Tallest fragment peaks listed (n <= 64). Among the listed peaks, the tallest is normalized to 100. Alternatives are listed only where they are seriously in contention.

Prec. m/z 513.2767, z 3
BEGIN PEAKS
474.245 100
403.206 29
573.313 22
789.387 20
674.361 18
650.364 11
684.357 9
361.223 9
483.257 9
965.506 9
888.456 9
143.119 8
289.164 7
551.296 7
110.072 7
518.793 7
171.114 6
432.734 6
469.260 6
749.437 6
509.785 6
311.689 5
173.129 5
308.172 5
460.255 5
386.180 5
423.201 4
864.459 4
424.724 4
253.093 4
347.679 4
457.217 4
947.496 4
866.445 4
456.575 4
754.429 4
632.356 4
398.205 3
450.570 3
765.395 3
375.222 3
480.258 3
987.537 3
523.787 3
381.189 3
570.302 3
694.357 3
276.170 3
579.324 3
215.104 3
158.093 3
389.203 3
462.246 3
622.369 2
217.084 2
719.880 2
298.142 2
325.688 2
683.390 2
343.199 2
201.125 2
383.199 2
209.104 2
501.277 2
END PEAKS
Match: VAHDKVVDTVANGGR
Chance of being right: 0.99
Explained intensity: 80% | Cleavages seen: 12 of 14 | From protein: Small ribosomal subunit protein uS2 (rpsB, Q72DQ5) | Protein positions: 52-66 | Order not fixed by the main ion series: G13-R15
Interpreted peaks:
BEGIN PEAKS
474.245 100 (y5)
403.206 29 (y4)
573.313 22 (y6)
789.387 20 (y8)
674.361 18 (y7)
650.364 11 (b6)
684.357 9 (y13 2+)
361.223 9 (unknown)
483.257 9 (b9 2+)
965.506 9 (b9)
888.456 9 (y9)
143.119 8 (a2)
289.164 7 (y3)
551.296 7 (b5)
110.072 7 (immonium H)
518.793 7 (unknown)
171.114 6 (b2)
432.734 6 (b8 2+)
469.260 6 (unknown)
749.437 6 (b7)
509.785 6 (unknown)
311.689 5 (unknown)
173.129 5 (internal-TV-CO)
308.172 5 (b3)
460.255 5 (unknown)
386.180 5 (y4-NH3)
423.201 4 (b4)
864.459 4 (b8)
424.724 4 (unknown)
253.093 4 (internal-HD)
347.679 4 (unknown)
457.217 4 (y5-NH3)
947.496 4 (b9-H2O)
866.445 4 (unknown)
456.575 4 (y13 3+)
754.429 4 (unknown)
632.356 4 (b6-H2O)
398.205 3 (unknown)
450.570 3 (unknown)
765.395 3 (unknown)
375.222 3 (b7 2+)
480.258 3 (internal-HDKV)
987.537 3 (y10)
523.787 3 (b10-H2O 2+)
381.189 3 (internal-HDK)
570.302 3 (unknown)
694.357 3 (unknown)
276.170 3 (unknown)
579.324 3 (unknown)
215.104 3 (internal-VD)
158.093 3 (y1-NH3)
389.203 3 (unknown)
462.246 3 (unknown)
622.369 2 (a6)
217.084 2 (internal-DT)
719.880 2 (y14 2+)
298.142 2 (unknown)
325.688 2 (b6 2+)
683.390 2 (unknown)
343.199 2 (unknown)
201.125 2 (internal-TV)
383.199 2 (unknown)
209.104 2 (internal-AH)
501.277 2 (unknown)
END PEAKS
Probable second peptide in the scan: TGIAIAGTHGK/2 at m/z 513.29, with 343.199 (b4), 570.302 (y6), 683.390 (y7), 754.429 (y8)

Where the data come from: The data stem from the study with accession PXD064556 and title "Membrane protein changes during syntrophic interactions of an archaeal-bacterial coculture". The study's record names Nitratidesulfovibrio vulgaris str. Hildenborough and Methanococcus maripaludis S2. Experimental condition: material: whole cells; medium: CCMA medium, anaerobic, 37 °C; time: stationary phase. Peptides were produced with trypsin as the protease. These are HCD spectra acquired on Orbitrap Exploris 480.